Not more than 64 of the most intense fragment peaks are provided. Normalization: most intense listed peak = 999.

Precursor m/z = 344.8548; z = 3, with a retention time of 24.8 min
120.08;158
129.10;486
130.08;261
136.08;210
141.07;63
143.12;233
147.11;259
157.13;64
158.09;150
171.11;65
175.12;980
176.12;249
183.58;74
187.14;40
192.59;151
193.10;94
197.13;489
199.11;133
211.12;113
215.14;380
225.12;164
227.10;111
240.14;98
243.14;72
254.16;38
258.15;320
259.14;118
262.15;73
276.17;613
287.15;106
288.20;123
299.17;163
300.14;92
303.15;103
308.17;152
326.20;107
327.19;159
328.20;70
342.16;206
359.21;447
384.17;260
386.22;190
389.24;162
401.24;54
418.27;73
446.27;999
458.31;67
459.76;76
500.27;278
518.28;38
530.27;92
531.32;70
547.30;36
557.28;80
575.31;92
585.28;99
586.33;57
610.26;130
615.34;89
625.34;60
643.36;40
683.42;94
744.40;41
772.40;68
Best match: NFRPEIEK (firm)
Modifications: none
Monoisotopic mass: 1031.5400 Da
Error: +2.5 ppm
Taxon: Brucella abortus
Order not fixed by the main ion series: I6-E7
Assignments:
120.08;158 (imm F)
129.10;486 (n/a)
130.08;261 (y_1-17)
136.08;210 (n/a)
141.07;63 (n/a)
143.12;233 (n/a)
147.11;259 (y_1)
157.13;64 (n/a)
158.09;150 (n/a)
171.11;65 (n/a)
175.12;980 (n/a)
176.12;249 (n/a)
183.58;74 (n/a)
187.14;40 (n/a)
192.59;151 (n/a)
193.10;94 (n/a)
197.13;489 (n/a)
199.11;133 (n/a)
211.12;113 (n/a)
215.14;380 (n/a)
225.12;164 (n/a)
227.10;111 (n/a)
240.14;98 (n/a)
243.14;72 (n/a)
254.16;38 (n/a)
258.15;320 (y_2-18)
259.14;118 (n/a)
262.15;73 (n/a)
276.17;613 (n/a)
287.15;106 (n/a)
288.20;123 (n/a)
299.17;163 (y_5-18^2)
300.14;92 (n/a)
303.15;103 (n/a)
308.17;152 (y_5^2)
326.20;107 (n/a)
327.19;159 (n/a)
328.20;70 (n/a)
342.16;206 (n/a)
359.21;447 (n/a)
384.17;260 (n/a)
386.22;190 (y_6^2)
389.24;162 (y_3)
401.24;54 (n/a)
418.27;73 (n/a)
446.27;999 (n/a)
458.31;67 (n/a)
459.76;76 (y_7^2)
500.27;278 (y_4-18)
518.28;38 (y_4)
530.27;92 (n/a)
531.32;70 (n/a)
547.30;36 (n/a)
557.28;80 (n/a)
575.31;92 (n/a)
585.28;99 (n/a)
586.33;57 (n/a)
610.26;130 (n/a)
615.34;89 (y_5)
625.34;60 (n/a)
643.36;40 (n/a)
683.42;94 (n/a)
744.40;41 (n/a)
772.40;68 (n/a)

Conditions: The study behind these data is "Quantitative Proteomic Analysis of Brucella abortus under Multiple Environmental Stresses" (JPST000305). Organism: Brucella abortus. The protease used was trypsin. Instrument: Q Exactive.